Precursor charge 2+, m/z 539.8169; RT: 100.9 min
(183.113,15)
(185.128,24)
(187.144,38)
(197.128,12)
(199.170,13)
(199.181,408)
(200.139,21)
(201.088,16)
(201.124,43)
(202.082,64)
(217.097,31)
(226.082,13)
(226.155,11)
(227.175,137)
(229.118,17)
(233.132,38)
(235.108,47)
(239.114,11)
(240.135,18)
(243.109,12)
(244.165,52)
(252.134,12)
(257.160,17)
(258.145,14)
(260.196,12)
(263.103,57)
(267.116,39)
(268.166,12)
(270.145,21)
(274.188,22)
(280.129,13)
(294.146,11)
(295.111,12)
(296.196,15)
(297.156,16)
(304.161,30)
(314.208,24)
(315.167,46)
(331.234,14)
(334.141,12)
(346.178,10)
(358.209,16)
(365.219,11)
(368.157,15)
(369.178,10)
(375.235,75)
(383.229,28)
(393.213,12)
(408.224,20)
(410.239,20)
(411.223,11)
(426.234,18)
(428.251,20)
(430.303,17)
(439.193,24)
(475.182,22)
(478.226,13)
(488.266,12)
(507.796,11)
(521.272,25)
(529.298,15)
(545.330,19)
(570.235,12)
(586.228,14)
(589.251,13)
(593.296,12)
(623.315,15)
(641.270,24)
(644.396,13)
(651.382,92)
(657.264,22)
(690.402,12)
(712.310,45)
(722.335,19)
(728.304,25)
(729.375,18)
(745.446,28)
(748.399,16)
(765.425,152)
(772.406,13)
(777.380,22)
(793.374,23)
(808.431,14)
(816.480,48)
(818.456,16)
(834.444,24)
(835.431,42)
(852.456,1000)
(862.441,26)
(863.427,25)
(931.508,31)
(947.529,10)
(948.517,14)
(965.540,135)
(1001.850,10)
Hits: {"LLSNIYTVR": "99%"}
Theoretical neutral mass: 1077.6182 Da
Precursor mass error: +0.9 ppm
Explained intensity: 64%
Taxon: Chlorobaculum tepidum
Measured neutral mass: 1077.619 Da
Interpreted peaks: {"183.113": "LS-H2O internal", "199.181": "a2", "201.124": "LS internal", "202.082": "SN internal", "227.175": "b2", "257.160": "y2-NH3", "274.188": "y2", "296.196": "b3-H2O", "297.156": "LSN-H2O internal", "314.208": "b3", "315.167": "LSN internal", "358.209": "y3-NH3", "375.235": "y3", "410.239": "b4-H2O", "411.223": "b4-NH3", "428.251": "b4", "478.226": "SNIY internal", "521.272": "y4-NH3", "651.382": "y5", "748.399": "y6-NH3", "765.425": "y6", "834.444": "y7-H2O", "835.431": "y7-NH3", "852.456": "y7", "947.529": "y8-H2O", "948.517": "y8-NH3", "965.540": "y8"}

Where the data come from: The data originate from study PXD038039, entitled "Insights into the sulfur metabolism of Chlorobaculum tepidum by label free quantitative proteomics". Species: Chlorobaculum tepidum TLS. Sample conditions: material: whole cell lysate; time: 40 hours post incubation. The proteins underwent trypsin digestion. Peptide fragmentation: HCD.